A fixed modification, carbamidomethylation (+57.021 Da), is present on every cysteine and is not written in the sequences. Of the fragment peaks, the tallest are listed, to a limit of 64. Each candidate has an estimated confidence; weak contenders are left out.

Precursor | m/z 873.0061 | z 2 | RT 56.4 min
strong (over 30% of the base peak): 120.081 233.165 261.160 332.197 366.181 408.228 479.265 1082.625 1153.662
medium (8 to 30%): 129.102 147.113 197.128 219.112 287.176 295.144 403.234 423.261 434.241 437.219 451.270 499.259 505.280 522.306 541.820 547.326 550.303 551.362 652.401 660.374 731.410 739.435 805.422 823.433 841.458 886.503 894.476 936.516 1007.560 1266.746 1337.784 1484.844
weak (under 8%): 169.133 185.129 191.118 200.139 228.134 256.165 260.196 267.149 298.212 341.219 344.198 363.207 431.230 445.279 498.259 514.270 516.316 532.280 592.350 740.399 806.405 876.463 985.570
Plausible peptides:
#1 IFFALAPVFSTKYLK: 99%
Chemical formula: C89H133N17O19 | Theoretical neutral mass: 1743.9964 Da | Backbone bonds with an ion: 12 of 14
Peak labels: 1082.625 -> y9; 261.160 -> b2; 233.165 -> a2; 1153.662 -> y10; 366.181 -> int FFA; 479.265 -> b4; 408.228 -> b3; 120.081 -> immonium F; 332.197 -> int FAL; 403.234 -> int FALA; 1266.746 -> y11; 219.112 -> int FA; 1337.784 -> y12; 129.102 -> y1-18; 660.374 -> int PVFSTK; 886.503 -> y7; 295.144 -> int FF; 451.270 -> a4; 1484.844 -> y13; 652.401 -> y5; 197.128 -> int PV; 739.435 -> y6; 541.820 -> y9(2+); 147.113 -> y1; 423.261 -> y3; 344.198 -> int PVF; 256.165 -> int ALA; 185.129 -> int AL; 267.149 -> int FF-28; 592.350 -> b5; 169.133 -> int PV-28; 191.118 -> int FA-28; 431.230 -> int PVFS; 260.196 -> y2; 985.570 -> y8; 532.280 -> int PVFST

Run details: The sample: run type: standard. Precursor fragmentation: HCD. The sample consists of synthetic peptides.